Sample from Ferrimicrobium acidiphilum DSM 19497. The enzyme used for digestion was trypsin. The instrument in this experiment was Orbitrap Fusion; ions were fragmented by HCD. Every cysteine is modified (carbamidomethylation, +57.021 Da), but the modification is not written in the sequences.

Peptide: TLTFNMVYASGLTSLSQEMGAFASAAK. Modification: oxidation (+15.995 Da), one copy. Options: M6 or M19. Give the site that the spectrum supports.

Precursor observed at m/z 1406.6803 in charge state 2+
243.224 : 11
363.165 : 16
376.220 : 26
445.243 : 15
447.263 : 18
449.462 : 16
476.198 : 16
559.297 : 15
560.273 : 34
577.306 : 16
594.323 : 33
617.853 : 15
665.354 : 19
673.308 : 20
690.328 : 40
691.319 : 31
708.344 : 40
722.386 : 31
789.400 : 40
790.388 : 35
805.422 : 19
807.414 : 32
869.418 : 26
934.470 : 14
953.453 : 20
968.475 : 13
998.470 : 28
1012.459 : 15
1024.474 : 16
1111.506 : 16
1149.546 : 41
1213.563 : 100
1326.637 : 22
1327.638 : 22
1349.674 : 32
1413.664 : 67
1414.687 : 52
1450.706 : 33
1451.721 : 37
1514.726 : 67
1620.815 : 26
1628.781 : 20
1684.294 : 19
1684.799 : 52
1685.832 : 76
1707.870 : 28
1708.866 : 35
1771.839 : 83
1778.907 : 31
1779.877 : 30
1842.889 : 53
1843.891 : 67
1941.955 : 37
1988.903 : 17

Answer: M19 (TLTFNMVYASGLTSLSQEM(+15.99)GAFASAAK). Evidence: y12 at 1213.563, y14 at 1413.664 and y18 at 1771.839. Fits M19. Does not fit M6.

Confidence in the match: 0.99
Peak assignments: internal-TFN at 363.165; y4 at 376.220; b4-H2O at 445.243; y5 at 447.263; b5-H2O at 559.297; b5-NH3 at 560.273; b5 at 577.306; y6 at 594.323; y7 at 665.354; b6-H2O at 690.328; b6-NH3 at 691.319; b6 at 708.344; y8 at 722.386; b7-H2O at 789.400; b7-NH3 at 790.388; y9-CH4SO at 805.422; b7 at 807.414; y9 at 869.418; y10-CH4SO at 934.470; b8-NH3 at 953.453; y10 at 998.470; b9-NH3 at 1024.474; b10-NH3 at 1111.506; y12 at 1213.563; y13 at 1326.637; y13 isotope at 1327.638; y14-CH4SO at 1349.674; y14 at 1413.664; y15 at 1514.726; y17 at 1684.799; y18-CH4SO at 1707.870; y18-CH4SO isotope at 1708.866; y18 at 1771.839; y19-CH4SO at 1778.907; y19 at 1842.889; y19 isotope at 1843.891; y20-CH4SO at 1941.955; y20-NH3 at 1988.903